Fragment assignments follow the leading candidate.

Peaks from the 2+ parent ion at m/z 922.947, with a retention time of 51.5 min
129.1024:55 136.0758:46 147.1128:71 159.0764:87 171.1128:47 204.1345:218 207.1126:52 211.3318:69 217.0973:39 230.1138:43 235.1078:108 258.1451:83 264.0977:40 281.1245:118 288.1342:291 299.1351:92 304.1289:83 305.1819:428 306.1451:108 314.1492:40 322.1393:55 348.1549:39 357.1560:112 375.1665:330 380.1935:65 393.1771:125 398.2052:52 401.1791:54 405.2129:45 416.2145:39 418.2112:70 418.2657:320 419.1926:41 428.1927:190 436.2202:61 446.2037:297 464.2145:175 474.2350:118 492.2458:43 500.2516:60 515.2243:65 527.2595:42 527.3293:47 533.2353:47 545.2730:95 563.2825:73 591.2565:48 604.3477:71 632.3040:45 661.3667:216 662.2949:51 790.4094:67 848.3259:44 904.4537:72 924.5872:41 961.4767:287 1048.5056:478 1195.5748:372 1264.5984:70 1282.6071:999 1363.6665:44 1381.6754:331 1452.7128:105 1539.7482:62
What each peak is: y1 +K = 147.1128 | y2 +G = 204.1345 | y3 +T = 305.1819 | y4 +I = 418.2657 | y5 +W = 604.3477 | y6 +G = 661.3667 | y7 +E = 790.4094 | y8 +N = 904.4537 | y9 +G = 961.4767 | y10 +S = 1048.5056 | y11 +F = 1195.5748 | y12 +S = 1282.6071 | y13 +V = 1381.6754 | y14 +A = 1452.7128 | y15 +S = 1539.7482 | b2 +AS = 159.0764 | b3 +F = 306.1451 | b4 +S = 393.1771 | b5 +A = 464.2145 | b6 +V = 563.2825 | y1-H2O = 129.1024 | y12-H2O = 1264.5984 | y13-H2O = 1363.6665 | b3-H2O = 288.1342 | b4-H2O = 375.1665 | b5-H2O = 446.2037 | b6-H2O = 545.2730 | b7-H2O = 632.3040 | a5 = 436.2202 | int. AV = 171.1128 | int. SF-CO = 207.1126 | int. SF-H2O = 217.0973 | int. SF = 235.1078 | int. SAV = 258.1451 | int. SFS-H2O = 304.1289 | int. SFS = 322.1393 | int. FSAV = 405.2129
Possible sequences:
#1 ASFSAVSFSGNEGWITGK (confident, 99%)
PTMs: none; Elemental formula: C83H121N21O27; Matched intensity: 79%; Bond coverage: 16 of 17; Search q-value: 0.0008; Protein match: Photosystem II assembly lipoprotein Ycf48 (ycf48, P73069); Organism: Synechocystis sp.; Precursor neutral mass: 1843.879 Da; Order not fixed by the main ion series: A1-S2

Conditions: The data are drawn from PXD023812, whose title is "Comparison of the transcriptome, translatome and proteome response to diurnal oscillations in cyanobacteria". Organism(s): Synechocystis sp. PCC 6803 substr. GT-I. The sample: strain: PCC 6803 substrain GT-I; material: cells; medium: BG-11; setting: turbidostat photobioreactor, artificial day-night light regime, 7% CO2. Proteins were subjected to digestion with trypsin. Spectra from Q Exactive HF, fragmentation method HCD.